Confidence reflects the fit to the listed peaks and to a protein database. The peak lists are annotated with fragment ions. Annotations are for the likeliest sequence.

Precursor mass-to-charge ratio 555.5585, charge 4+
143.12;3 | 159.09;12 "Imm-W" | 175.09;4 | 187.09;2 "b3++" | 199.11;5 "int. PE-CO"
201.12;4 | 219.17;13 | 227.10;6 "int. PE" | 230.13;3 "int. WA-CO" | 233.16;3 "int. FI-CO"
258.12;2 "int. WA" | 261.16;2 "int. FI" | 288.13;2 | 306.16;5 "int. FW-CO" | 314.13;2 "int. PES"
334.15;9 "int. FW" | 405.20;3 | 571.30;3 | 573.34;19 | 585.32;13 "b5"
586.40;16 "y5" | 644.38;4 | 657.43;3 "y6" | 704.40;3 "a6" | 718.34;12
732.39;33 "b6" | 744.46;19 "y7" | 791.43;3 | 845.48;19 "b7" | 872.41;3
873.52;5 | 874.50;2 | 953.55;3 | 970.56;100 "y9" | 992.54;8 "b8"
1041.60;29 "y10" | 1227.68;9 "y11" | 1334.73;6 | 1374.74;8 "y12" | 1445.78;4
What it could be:
1. KEDLVFIFWAPESAPLK(+14.02)SK | uncertain, 60%
2. KEDLVFIFWAPESAPLKSK(+14.02) | outside chance, 25%
The doubt is over which residue is modified.
Observed mass: 2218.205 Da

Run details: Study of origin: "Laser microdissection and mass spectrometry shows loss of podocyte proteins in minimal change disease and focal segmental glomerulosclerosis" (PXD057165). Taxonomy: Homo sapiens. Proteolysis: trypsin. MS used: Q Exactive.